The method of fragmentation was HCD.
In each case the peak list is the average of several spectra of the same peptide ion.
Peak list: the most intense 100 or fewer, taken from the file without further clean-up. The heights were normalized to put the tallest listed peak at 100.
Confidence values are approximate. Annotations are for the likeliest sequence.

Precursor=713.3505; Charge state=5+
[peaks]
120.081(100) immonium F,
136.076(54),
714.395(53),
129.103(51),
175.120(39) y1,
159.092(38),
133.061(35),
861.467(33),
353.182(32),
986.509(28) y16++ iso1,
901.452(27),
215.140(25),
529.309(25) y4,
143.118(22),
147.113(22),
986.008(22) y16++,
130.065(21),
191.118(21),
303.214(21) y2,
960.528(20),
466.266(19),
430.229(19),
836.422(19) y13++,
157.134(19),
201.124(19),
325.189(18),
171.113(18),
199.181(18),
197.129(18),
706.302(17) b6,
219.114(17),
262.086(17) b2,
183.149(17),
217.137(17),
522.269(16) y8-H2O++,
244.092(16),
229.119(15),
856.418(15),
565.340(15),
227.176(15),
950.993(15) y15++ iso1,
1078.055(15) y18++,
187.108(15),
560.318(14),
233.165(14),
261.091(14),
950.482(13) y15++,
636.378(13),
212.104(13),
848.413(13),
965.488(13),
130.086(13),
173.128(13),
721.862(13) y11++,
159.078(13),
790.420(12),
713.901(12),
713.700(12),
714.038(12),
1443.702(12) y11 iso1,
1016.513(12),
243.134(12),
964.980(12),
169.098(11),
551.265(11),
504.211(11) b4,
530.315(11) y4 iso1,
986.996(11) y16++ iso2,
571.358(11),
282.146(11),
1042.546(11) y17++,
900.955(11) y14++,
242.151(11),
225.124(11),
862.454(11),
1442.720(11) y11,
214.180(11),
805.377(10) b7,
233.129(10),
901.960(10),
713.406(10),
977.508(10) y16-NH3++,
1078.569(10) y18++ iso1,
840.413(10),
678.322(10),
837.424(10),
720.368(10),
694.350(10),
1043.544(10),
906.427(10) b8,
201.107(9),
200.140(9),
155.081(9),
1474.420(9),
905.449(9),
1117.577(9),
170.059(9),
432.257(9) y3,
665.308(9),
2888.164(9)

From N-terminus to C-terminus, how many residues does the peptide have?
It contains 30 residues.

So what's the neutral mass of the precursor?
Result 3561.716 Da; calc: (m/z − 1.00728) × 5.

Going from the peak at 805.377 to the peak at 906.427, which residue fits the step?
For a gap of 101.050, the match is threonine (T), with residue mass 101.048.

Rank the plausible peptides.
M[Oxidation]NLEMAVTEEMLAIAVETKPHFC[Carbamidomethyl]C[Carbamidomethyl]LVPEKR 99%

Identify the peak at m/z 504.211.
It is b4 at m/z 504.211: the first 4 residues (MNLE), charge 1+.

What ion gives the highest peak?
That's immonium F at m/z 120.081, in other words the immonium ion of phenylalanine.

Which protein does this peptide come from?
Pyridoxine 5'-phosphate synthase (pdxJ, P0A794), residues 69 to 98.

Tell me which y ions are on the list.
y1, y2, y3, y4, y11, y13, y14, y15, y16, y17 and y18.